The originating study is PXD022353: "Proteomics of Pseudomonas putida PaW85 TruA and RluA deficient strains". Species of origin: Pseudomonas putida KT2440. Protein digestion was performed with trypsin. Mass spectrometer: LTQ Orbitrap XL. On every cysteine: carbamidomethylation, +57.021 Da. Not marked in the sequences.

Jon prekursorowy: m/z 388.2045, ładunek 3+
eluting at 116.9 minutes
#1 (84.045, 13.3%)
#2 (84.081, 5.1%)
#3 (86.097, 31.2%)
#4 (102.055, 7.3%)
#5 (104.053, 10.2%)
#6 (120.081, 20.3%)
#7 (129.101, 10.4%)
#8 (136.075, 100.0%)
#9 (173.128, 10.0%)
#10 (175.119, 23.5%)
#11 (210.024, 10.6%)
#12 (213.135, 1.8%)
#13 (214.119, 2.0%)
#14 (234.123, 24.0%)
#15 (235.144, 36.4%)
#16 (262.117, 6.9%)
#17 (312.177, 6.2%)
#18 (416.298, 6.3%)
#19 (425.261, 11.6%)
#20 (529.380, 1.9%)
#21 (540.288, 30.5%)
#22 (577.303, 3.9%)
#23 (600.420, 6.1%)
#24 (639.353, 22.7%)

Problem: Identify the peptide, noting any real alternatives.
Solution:
* YVNFVDLHR (prob. 99%)

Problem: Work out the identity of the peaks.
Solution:
ion	m/z
imm L/I	86.097
imm F	120.081
imm Y	136.075
y(1)	175.119
y(3)²⁺	213.135
int VN	214.119
int NF-CO	234.123
a(2)	235.144
int NF	262.117
y(2)	312.177
y(3)	425.261
y(4)	540.288
y(5)	639.353

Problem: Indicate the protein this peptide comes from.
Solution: Donor of Fe2+ and regulator of cysteine desulfurase activity (iscX, Q88PK2), residues 26 to 34.